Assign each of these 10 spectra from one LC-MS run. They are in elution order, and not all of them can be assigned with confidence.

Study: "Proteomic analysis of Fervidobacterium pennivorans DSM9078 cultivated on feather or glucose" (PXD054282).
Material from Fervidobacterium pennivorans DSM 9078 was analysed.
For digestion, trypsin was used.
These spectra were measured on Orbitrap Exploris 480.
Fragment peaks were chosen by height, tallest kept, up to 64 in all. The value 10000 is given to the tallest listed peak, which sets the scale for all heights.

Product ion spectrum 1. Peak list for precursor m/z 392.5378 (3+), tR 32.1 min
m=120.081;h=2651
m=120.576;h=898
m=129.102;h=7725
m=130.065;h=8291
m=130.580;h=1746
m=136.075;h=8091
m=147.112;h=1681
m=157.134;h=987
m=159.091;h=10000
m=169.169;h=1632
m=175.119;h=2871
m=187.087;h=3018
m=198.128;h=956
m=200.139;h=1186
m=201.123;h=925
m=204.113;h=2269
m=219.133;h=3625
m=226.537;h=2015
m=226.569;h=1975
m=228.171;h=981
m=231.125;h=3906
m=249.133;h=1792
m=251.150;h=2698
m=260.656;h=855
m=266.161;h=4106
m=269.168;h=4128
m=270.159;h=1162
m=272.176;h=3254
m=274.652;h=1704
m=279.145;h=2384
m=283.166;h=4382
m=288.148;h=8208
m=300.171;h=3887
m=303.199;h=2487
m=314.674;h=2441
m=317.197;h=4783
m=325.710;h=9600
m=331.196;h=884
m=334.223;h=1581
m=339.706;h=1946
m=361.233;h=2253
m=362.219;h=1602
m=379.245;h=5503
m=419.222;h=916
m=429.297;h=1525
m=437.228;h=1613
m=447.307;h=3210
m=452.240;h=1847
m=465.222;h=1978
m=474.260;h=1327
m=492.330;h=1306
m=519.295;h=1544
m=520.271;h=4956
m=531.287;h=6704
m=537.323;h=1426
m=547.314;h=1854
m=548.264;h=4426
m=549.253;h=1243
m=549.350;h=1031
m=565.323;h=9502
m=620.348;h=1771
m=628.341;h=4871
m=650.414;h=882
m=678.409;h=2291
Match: RMPYPGGLER (prob. 0.99)
Chemical formula: C51H82N16O14S; Share of listed intensity explained: 22%; Bond coverage: 4 of 9; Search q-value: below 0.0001; From protein: Thioredoxin reductase (Ferpe_0971, H9UC38); Cleavage: one end was not made by the enzyme
Labelled peaks:
288.148,b2
136.075,imm. Y
531.287,y5
520.271,a4
628.341,y6
548.264,b4
175.119,y1
314.674,y6^2

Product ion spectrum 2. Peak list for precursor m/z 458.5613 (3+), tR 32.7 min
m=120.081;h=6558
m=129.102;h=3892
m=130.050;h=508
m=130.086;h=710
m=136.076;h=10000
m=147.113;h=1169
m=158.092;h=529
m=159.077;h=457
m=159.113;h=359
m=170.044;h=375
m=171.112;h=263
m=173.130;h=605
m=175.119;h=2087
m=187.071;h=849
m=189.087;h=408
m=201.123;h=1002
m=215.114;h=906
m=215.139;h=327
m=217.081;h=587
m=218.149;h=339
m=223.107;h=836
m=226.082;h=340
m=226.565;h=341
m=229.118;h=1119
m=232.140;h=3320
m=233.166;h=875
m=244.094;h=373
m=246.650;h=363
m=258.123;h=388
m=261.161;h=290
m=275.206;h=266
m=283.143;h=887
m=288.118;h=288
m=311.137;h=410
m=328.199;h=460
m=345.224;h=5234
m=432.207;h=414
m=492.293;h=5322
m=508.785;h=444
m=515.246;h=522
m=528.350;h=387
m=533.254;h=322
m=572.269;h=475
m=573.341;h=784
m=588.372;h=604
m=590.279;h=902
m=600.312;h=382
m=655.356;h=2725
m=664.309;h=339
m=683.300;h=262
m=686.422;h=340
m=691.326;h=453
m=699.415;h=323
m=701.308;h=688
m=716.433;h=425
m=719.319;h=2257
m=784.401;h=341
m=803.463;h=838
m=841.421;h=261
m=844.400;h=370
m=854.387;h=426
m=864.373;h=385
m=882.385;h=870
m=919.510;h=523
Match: KSSETGEYFIGR (prob. 0.99)
Chemical formula: C60H92N16O21; Share of listed intensity explained: 73%; Bond coverage: 8 of 11; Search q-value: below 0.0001; From protein: Glutamine synthetase, type I (Ferpe_1870, H9UEH6); Cleavage: one end was not made by the enzyme
Labelled peaks:
136.076,imm. Y
120.081,imm. F
492.293,y4
345.224,y3
232.140,y2
655.356,y5
719.319,b7
175.119,y1
215.114,y2-NH3
590.279,b6
283.143,internal YF-CO
233.166,internal FI-CO
882.385,b8
187.071,internal GE
701.308,b7-H2O
217.081,internal SE
158.092,y1-NH3
515.246,b5-H2O
572.269,b6-H2O
328.199,y3-NH3
159.077,internal TG
691.326,a7
854.387,a8
432.207,b4
311.137,internal YF
189.087,internal SE-CO
258.123,b5-H2O^2
864.373,b8-H2O
246.650,y4^2
784.401,y6
533.254,b5
261.161,internal FI
288.118,internal ETG
171.112,internal IG
841.421,y7

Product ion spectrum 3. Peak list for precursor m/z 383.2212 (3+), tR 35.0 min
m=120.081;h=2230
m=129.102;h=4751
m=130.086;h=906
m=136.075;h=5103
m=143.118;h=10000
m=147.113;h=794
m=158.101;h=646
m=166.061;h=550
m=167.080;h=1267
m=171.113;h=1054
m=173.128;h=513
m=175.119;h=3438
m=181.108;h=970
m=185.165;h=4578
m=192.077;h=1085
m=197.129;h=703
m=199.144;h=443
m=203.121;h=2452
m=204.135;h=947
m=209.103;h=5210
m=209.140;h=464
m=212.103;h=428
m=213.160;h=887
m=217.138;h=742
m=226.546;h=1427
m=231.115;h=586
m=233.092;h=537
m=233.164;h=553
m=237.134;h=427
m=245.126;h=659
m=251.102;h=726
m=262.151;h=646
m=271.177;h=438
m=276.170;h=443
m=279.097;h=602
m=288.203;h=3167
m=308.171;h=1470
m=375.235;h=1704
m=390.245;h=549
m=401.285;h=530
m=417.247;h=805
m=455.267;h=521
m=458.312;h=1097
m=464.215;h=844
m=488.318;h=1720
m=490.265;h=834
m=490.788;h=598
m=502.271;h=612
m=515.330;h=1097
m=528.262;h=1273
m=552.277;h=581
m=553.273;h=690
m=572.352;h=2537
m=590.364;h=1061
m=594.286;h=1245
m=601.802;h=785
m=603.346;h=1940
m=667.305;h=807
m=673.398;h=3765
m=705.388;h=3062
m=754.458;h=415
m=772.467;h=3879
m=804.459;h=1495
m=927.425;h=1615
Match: VIMVDSISKR (prob. 0.98)
Chemical formula: C49H90N14O15S; Share of listed intensity explained: 18%; Bond coverage: 6 of 9; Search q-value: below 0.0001; From protein: Aminotransferase (Ferpe_1560, H9UDN4); Cleavage: one end was not made by the enzyme
Labelled peaks:
185.165,a2
175.119,y1
705.388,y6
572.352,y5-H2O
804.459,y7
590.364,y5
213.160,b2
390.245,y3

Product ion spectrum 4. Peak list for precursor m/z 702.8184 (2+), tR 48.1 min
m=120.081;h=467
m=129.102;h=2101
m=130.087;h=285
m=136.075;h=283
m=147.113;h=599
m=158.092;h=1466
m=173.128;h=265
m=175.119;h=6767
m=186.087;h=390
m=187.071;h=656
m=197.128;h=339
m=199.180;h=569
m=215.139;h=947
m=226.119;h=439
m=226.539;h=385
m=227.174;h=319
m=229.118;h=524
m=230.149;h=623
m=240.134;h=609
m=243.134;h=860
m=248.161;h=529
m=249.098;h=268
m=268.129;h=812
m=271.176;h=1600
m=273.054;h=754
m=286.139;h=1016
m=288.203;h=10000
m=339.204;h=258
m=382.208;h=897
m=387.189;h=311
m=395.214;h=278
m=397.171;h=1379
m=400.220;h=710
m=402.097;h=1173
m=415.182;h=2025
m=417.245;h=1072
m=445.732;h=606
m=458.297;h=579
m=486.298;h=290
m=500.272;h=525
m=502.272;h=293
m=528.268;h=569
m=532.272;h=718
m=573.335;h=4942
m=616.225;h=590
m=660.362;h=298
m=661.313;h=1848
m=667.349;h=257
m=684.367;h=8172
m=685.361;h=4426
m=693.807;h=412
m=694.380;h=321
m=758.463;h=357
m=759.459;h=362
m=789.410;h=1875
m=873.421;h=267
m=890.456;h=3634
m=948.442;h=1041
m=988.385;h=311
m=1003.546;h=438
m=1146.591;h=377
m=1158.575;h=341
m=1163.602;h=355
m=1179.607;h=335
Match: C[+39.9949]EEITKEDIER (prob. 0.70)
Labelled peaks:
175.119,y1
890.456,y7
789.410,y6
661.313,y5
158.092,y1-NH3
402.097,b3
417.245,y3
273.054,b2
532.272,y4
400.220,y3-NH3
445.732,y7^2
616.225,b5
1003.546,y8
693.807,p-H2O^2
988.385,b8
502.272,y8^2
873.421,y7-NH3

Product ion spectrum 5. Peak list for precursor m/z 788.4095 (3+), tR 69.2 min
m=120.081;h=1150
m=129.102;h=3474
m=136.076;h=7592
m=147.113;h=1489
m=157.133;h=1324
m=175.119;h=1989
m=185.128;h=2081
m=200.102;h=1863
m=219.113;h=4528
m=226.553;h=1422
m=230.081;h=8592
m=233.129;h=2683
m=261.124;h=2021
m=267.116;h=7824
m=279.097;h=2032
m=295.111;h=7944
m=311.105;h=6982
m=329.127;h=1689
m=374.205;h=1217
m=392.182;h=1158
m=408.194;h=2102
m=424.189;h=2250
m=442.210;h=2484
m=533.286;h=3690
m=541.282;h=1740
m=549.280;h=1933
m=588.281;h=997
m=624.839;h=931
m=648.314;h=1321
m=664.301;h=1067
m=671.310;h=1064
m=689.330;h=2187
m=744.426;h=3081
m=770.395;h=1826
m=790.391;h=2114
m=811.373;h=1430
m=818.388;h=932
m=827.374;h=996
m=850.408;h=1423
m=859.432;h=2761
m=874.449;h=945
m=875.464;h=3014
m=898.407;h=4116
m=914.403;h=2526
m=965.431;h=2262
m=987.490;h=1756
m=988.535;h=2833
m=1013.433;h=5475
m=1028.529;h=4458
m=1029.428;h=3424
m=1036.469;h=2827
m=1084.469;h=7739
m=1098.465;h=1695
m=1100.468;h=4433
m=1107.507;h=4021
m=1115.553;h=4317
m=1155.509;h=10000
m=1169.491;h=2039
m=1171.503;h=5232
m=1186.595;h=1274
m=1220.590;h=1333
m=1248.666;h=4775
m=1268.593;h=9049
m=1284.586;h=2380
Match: KGEMAATVAQQPYLMGQLAVQ[+0.9840]K (prob. 0.70) / KGEMAATVAQQPYLMGQ[+0.9840]LAVQK (prob. 0.15)
From protein: Monosaccharide ABC transporter substrate-binding protein, CUT2 family (Ferpe_0154, H9U9W4)
Labelled peaks (best match):
136.076,imm. Y
1248.666,y11
1115.553,b11
129.102,y1-H2O
744.426,y7
875.464,y8
859.432,b9
689.330,b7
408.194,internal YLM
549.280,b11-H2O^2
770.395,b8-H2O
987.490,b10
147.113,y1
374.205,internal PYL
671.310,b7-H2O
588.281,b6
624.839,y11^2

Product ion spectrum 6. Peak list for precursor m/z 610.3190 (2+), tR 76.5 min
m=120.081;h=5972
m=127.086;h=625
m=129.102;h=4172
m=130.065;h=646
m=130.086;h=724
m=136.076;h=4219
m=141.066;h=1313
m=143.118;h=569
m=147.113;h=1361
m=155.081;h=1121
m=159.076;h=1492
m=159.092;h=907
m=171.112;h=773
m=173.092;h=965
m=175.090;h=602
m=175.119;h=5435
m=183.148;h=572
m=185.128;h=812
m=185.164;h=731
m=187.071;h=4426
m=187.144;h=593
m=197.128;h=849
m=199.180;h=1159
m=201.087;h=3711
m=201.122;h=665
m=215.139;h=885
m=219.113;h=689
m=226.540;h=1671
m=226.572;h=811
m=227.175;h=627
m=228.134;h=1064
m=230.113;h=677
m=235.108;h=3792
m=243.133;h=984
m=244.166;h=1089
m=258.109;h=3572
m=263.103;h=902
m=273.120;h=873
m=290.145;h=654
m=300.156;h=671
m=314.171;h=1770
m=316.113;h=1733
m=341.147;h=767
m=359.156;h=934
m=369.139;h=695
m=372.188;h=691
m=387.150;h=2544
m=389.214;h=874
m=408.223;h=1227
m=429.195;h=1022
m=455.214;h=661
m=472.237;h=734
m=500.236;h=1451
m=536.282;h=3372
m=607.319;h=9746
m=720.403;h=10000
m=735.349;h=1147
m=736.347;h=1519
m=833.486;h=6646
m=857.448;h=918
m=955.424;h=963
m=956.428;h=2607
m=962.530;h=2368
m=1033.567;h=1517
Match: ADAELIAFVDR (prob. 0.99)
Chemical formula: C54H86N14O18; Share of listed intensity explained: 66%; Bond coverage: 9 of 10; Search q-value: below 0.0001; From protein: Histidine--tRNA ligase (hisS, H9UEH2); Cleavage: one end was not made by the enzyme
Labelled peaks:
720.403,y6
607.319,y5
833.486,y7
120.081,imm. F
175.119,y1
187.071,b2
201.087,internal AE
258.109,b3
536.282,y4
387.150,b4
962.530,y8
314.171,internal AEL
316.113,internal DAE
1033.567,y9
159.076,a2
500.236,b5
199.180,internal LI-CO
429.195,internal DAEL
243.133,internal EL
173.092,internal AE-CO
359.156,a4
215.139,internal EL-CO
389.214,y3
273.120,y2-NH3
185.128,internal IA
472.237,a5
369.139,b4-H2O
372.188,y3-NH3
219.113,internal AF
230.113,a3
290.145,y2
227.175,internal LI

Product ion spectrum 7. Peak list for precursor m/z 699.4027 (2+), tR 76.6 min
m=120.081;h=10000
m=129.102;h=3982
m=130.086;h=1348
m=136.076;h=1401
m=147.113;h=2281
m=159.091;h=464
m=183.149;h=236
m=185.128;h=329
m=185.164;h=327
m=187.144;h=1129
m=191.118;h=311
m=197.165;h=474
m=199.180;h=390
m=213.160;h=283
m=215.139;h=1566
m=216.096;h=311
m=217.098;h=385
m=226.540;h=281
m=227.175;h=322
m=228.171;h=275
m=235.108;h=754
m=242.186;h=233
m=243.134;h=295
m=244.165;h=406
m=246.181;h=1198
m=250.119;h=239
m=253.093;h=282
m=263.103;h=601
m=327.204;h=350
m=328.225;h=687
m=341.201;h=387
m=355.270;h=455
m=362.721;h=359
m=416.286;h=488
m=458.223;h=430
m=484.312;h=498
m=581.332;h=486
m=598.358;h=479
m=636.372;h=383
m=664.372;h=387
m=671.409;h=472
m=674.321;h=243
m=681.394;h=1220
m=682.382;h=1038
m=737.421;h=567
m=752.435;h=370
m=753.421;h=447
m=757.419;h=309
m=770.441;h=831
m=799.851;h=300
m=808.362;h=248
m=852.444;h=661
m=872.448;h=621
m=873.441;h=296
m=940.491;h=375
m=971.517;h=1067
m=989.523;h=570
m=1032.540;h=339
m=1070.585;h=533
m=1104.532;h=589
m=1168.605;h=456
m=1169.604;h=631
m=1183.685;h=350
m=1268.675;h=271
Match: TLLVVDAQDKPAK (prob. 0.99)
Chemical formula: C62H108N16O20; Share of listed intensity explained: 28%; Bond coverage: 6 of 12; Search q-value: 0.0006; From protein: Monosaccharide ABC transporter substrate-binding protein, CUT2 family (Ferpe_0154, H9U9W4); Cleavage: one end was not made by the enzyme
Labelled peaks:
129.102,y1-H2O
147.113,y1
215.139,b2
130.086,y1-NH3
187.144,a2
971.517,y9
328.225,b3
872.448,y8
1070.585,y10
757.419,y7

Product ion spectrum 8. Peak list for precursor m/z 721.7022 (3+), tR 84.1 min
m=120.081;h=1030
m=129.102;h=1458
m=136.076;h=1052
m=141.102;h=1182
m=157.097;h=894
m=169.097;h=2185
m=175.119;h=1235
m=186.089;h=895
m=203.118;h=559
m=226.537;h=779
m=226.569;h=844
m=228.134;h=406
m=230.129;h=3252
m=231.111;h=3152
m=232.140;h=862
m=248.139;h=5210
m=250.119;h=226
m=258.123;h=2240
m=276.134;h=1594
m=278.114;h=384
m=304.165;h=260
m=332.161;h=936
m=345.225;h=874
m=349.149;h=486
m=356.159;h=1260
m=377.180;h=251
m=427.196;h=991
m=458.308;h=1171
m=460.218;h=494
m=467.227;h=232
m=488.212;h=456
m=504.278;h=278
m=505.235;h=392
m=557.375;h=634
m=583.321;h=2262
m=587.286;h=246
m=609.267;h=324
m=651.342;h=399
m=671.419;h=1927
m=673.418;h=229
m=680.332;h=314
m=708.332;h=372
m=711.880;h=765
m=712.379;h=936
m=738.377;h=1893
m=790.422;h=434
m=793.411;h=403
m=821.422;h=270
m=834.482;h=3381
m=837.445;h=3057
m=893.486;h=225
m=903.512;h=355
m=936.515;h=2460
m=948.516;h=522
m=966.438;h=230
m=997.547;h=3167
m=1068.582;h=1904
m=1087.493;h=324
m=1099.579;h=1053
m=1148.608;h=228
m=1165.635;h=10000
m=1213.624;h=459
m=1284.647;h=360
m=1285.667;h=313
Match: IIEHVNDGANYSDIAVIYR selected as M+1 (prob. 0.80)
Labelled peaks:
936.515,y8
175.119,y1
1099.579,y9
136.076,imm. Y
1213.624,y10
1284.647,y11
821.422,b7

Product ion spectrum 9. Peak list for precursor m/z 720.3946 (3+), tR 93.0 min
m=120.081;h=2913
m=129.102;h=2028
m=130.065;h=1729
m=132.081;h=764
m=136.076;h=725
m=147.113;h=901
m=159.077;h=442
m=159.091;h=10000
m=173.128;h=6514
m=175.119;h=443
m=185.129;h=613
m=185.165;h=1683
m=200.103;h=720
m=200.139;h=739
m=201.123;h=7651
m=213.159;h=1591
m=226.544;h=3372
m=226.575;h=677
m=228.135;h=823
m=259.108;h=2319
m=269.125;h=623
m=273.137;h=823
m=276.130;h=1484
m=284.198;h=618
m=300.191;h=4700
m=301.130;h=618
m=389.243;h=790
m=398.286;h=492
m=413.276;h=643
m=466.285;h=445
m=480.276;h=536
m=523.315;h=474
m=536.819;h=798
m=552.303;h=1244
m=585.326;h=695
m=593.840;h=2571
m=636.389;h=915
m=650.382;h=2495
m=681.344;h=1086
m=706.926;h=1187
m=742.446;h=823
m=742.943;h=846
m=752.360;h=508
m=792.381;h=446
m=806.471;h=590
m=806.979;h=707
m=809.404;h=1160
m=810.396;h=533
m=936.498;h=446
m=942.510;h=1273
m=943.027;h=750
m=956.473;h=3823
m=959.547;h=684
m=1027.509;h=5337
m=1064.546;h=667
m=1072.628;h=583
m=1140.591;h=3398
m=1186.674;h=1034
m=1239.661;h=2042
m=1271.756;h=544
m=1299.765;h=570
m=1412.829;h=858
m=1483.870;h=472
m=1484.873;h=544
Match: LKRPYGPFLNIIAQSANWA (prob. 0.99)
Chemical formula: C102H155N27O25; Share of listed intensity explained: 37%; Bond coverage: 9 of 18; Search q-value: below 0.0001; From protein: ABC-type dipeptide transport system, periplasmic component (Ferpe_0761, H9UBI5); Cleavage: one end was not made by the enzyme
Labelled peaks:
159.091,imm. W
956.473,y9-NH3
120.081,imm. F
593.840,b10^2
650.382,b11^2
276.130,y2
706.926,b12^2
1186.674,b10
1412.829,b12
742.943,b13^2 iso1
742.446,b13^2
536.819,b9^2
136.076,imm. Y
806.979,b14^2 iso1
585.326,b10-NH3^2
959.547,b8
806.471,b14^2
1072.628,b9
1299.765,b11
1271.756,a11
1484.873,b13 iso1
480.276,b8^2
398.286,b3
1483.870,b13

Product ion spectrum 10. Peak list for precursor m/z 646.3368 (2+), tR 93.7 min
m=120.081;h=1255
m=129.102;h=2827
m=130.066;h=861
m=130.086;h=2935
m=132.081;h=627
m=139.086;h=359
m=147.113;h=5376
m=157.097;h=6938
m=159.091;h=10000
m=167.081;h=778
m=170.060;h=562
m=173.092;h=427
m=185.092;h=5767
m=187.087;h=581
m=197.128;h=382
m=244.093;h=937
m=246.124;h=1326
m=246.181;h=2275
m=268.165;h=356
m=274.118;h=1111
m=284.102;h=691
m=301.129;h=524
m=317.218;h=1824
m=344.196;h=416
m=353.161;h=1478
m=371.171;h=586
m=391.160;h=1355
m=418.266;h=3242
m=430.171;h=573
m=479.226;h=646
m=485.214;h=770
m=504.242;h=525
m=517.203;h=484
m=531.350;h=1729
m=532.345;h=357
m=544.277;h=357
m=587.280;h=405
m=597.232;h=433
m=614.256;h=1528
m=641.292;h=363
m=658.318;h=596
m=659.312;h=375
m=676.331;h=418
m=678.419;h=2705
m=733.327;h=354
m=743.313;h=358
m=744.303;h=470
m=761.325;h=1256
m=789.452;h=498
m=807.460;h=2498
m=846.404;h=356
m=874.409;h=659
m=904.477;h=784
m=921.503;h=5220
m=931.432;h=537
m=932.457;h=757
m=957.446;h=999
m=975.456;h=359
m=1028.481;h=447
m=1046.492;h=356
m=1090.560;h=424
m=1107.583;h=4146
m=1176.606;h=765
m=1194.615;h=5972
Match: PSWNEFLTAVK (prob. 0.99)
Chemical formula: C61H90N14O17; Share of listed intensity explained: 90%; Bond coverage: 10 of 10; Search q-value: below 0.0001; From protein: Carbohydrate ABC transporter substrate-binding protein, CUT1 family (Ferpe_0815, H9UBN8); Cleavage: one end was not made by the enzyme
Labelled peaks:
159.091,imm. W
157.097,a2
1194.615,y10
185.092,b2
147.113,y1
921.503,y8
1107.583,y9
418.266,y4
130.086,y1-NH3
129.102,y1-H2O
678.419,y6
807.460,y7
246.181,y2
317.218,y3
531.350,y5
614.256,b5
353.161,b3-H2O
391.160,internal NEF
246.124,internal SW-CO
761.325,b6
120.081,imm. F
274.118,internal SW
957.446,b8-H2O
244.093,internal NE
904.477,y8-NH3
167.081,b2-H2O
485.214,b4
1176.606,y10-H2O
874.409,b7
371.171,b3
430.171,internal WNE
504.242,internal NEFL
301.129,internal WN
789.452,y7-H2O
517.203,internal SWNE
744.303,b6-NH3
1028.481,b9-H2O
597.232,b5-NH3
173.092,internal TA
1090.560,y9-NH3
975.456,b8
743.313,b6-H2O
1046.492,b9
733.327,a6